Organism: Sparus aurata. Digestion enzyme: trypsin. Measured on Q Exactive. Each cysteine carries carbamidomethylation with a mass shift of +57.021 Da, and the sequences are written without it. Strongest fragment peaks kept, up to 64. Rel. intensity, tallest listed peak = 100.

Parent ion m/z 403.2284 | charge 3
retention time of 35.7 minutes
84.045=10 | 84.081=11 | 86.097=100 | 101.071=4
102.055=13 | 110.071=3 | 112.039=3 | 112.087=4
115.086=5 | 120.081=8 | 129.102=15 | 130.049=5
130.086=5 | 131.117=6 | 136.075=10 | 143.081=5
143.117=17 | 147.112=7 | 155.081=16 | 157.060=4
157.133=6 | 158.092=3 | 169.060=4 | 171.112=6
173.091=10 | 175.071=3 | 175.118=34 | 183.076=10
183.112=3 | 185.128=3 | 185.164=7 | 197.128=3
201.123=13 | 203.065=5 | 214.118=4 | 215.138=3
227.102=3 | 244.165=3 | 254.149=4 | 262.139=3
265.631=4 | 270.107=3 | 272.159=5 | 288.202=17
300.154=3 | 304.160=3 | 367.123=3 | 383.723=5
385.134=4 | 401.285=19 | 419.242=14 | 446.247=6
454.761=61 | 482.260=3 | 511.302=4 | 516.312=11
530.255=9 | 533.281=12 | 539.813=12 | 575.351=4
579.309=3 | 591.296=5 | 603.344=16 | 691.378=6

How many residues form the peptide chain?
11 residues in total.

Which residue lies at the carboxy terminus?
Arginine (R)

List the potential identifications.
(ac)-SGIAAAVQHRR
ID confidence: confident

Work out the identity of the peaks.
- 175.118: y(1)
- 383.723: y(6)++
- 419.242: y(7)++
- 454.761: y(8)++
- 511.302: y(9)++
- 539.813: y(10)++
- 130.049: b(1)
- 300.154: b(3)
- 158.092: y(1)-NH3
- 579.309: y(4)-NH3
- 446.247: y(8)-NH3++
- 169.060: b(2)-H2O
- 102.055: a(1)
- 272.159: a(3)
- 115.086: int(AA-CO)
- 143.081: int(AA)
- 143.117: int(GI-CO)
- 157.133: int(IA-CO)
- 171.112: int(GI)
- 185.128: int(IA)
- 214.118: int(AAA)
- 84.045: imm(Q-NH3)
- 86.097: imm(L/I)
- 101.071: imm(Q)
- 110.071: imm(H)
- 112.087: imm(R-NH3)

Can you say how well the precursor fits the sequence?
The calculated value is m/z 403.2267, and the resulting error is +4.3 ppm.